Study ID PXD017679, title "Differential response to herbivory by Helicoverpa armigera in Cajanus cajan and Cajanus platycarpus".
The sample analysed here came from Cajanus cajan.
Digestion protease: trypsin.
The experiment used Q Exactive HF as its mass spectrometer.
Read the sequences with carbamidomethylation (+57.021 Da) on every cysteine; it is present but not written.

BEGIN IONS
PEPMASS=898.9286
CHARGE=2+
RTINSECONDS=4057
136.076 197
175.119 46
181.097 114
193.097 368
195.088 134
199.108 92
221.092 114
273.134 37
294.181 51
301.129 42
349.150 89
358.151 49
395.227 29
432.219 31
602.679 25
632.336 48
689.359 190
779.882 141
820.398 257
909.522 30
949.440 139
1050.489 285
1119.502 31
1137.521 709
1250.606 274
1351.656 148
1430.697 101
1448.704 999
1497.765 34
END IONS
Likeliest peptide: GYQPTLSTEMGSLQER (99%)
Elemental formula: C75H121N21O28S | Calculated monoisotopic mass: 1795.8411 Da | Protein: ATP synthase subunit beta, chloroplastic (atpB, A0A1D8DBZ8) | Taxon: Cajanus cajan | Precursor neutral mass: 1795.843 Da
Annotated peaks: 1448.704 = y(13)+, 1137.521 = y(10)+, 193.097 = a(2)+, 1050.489 = y(9)+, 1250.606 = y(11)+, 820.398 = y(7)+, 136.076 = Imm-Y, 689.359 = y(6)+, 1351.656 = y(12)+, 779.882 = y(14)-H2O++, 949.440 = y(8)+, 221.092 = b(2)+, 181.097 = PT-H2O internal, 1430.697 = y(13)-H2O+, 199.108 = PT internal, 349.150 = b(3)+, 632.336 = y(5)+, 175.119 = y(1)+, 1119.502 = y(10)-H2O+, 432.219 = y(3)+